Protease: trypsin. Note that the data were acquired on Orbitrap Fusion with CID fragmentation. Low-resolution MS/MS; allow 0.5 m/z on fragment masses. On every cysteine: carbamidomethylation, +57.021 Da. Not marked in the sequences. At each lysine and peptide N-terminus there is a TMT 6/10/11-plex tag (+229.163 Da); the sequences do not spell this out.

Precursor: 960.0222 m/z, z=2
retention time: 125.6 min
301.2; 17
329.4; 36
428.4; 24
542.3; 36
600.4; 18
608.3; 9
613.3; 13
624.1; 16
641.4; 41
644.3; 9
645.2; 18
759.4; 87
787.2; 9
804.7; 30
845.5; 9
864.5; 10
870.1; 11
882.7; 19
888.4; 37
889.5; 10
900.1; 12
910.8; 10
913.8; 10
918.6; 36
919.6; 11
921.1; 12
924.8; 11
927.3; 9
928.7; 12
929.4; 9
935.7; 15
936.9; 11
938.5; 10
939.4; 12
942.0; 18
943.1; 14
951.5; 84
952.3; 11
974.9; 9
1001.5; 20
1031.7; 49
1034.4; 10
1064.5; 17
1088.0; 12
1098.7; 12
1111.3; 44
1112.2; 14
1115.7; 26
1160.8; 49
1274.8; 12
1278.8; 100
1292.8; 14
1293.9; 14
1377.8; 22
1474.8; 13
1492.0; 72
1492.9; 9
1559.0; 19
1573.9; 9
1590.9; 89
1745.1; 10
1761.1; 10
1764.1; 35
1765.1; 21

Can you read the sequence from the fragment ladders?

The 2+ precursor at m/z 960.0222 corresponds to a neutral mass of 1918.030 Da.

Reading the y ions from the C-terminus, with water plus a proton (19.018) as the start:
y 645.2: +626.2 = a gap, not read here
y 759.4: +114.2 = N
y 888.4: +129.0 = E
y 1001.5: +113.1 = L/I
y 1115.7: +114.2 = N
y 1278.8: +163.1 = Y
y 1377.8: +99.0 = V
y 1492.0: +114.2 = N
y 1590.9: +98.9 = V
Remaining mass between the last y ion and MH+: 328.1 = V with the terminal +229.16

Series: b; read from: N-terminus; start: a proton (1.007):
b1 329.4: +328.4 = V with the terminal +229.16
b2 428.4: +99.0 = V
b3 542.3: +113.9 = N
b4 641.4: +99.1 = V
b5 804.7: +163.3 = Y
b6 918.6: +113.9 = N
b7 1031.7: +113.1 = L/I
b8 1160.8: +129.1 = E
b9 1274.8: +114.0 = N
b 1559.0: +284.2 = a gap consistent with F + H, or H + M(+15.99), or Q + R
b 1745.1: +186.1 = W
Between the last b ion and the whole peptide (MH+ - H2O): 155.9 = R

Sequence with mass gaps: VVNVYNLEN{284.2}WR. L = Leu or Ile.

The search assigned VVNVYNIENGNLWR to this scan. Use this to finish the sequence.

- GNL: calculated 284.148, observed 284.2
Calculated mass 1918.026 Da; observed 1918.030 Da.

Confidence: very strong, 99%
Peak labels: 1278.8 [y10]; 1590.9 [y13]; 759.4 [y6]; 951.5 [precursor-H2O++]; 1492.0 [y12]; 1160.8 [b8]; 1031.7 [b7]; 641.4 [b4]; 888.4 [y7]; 329.4 [b1]; 542.3 [b3]; 918.6 [b6]; 804.7 [b5]; 1115.7 [y9]; 428.4 [b2]; 1377.8 [y11]; 1001.5 [y8]; 1559.0 [b12]; 645.2 [y5]; 301.2 [a1]; 1474.8 [y12-NH3]; 1098.7 [y9-NH3]; 1274.8 [b9]; 919.6 [b6 isotope]; 1745.1 [b13]; 889.5 [y7 isotope]; 1573.9 [y13-NH3]; 1492.9 [y12 isotope]